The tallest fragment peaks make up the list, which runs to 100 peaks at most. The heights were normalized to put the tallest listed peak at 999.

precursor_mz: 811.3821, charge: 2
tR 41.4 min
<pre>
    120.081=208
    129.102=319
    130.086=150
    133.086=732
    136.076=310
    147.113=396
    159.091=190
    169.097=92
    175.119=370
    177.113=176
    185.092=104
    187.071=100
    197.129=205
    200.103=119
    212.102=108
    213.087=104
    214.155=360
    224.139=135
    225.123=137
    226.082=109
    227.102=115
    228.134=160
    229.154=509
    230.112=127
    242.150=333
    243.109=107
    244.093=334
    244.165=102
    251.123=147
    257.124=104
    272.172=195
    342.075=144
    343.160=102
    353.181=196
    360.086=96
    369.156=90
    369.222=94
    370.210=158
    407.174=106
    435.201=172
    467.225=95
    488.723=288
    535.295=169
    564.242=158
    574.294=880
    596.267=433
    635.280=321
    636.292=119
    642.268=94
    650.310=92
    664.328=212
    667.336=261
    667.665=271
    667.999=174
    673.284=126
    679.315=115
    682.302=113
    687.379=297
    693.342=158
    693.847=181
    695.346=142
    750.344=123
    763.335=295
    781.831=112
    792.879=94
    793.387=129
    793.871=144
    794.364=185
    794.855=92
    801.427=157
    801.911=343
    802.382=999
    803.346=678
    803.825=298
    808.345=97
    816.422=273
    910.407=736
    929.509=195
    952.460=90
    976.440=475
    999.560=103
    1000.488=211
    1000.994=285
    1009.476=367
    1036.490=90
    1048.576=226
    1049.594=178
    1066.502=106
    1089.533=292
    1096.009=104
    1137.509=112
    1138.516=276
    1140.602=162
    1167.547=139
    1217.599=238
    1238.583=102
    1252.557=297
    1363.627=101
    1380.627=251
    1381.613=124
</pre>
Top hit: QLQNEVFQAEMER
Confidence in the match: near certain
Modified residues: none; Formula: C68H108N20O24S; Precursor error: -4.3 ppm; Intensity explained: 30%; Bond coverage: 10 of 12; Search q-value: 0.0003; Protein: UPF0606 protein KIAA1549 (KIAA1549, Q9HCM3); Protein positions: 1182-1194; Taxon: Homo sapiens
Fragment assignments:
- 175.119: y1
- 435.201: y3
- 564.242: y4
- 635.280: y5
- 763.335: y6
- 910.407: y7
- 1009.476: y8
- 1138.516: y9
- 1252.557: y10
- 1380.627: y11
- 242.150: b2
- 370.210: b3
- 682.302: y11-NH3²⁺
- 224.139: b2-H2O
- 225.123: b2-NH3
- 353.181: b3-NH3
- 467.225: b4-NH3
- 596.267: b5-NH3
- 214.155: a2
- 802.382: p-H2O²⁺
- 343.160: internal NEV
- 120.081: immonium F
Another precursor seems to contribute: MFQQC(cam)LELPSQSR (2+, m/z 812.38): b3 407.174, y5 574.294, y6 687.379, b6 808.345, y7 816.422, y8 929.509, y9 1089.533, y10 1217.599

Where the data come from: The material is from Homo sapiens. Conditions of this sample: strain: HEK293T; material: TRIM72-bound microvesicle fraction (size exclusion chromatography); genotype: overexpression of 2xStrep-tagged human TRIM72; time: 48 h after transfection; extract: streptactin affinity purification and size exclusion fraction, FASP digest. Digestion enzyme: trypsin. Fragmentation: HCD; instrument: Q Exactive.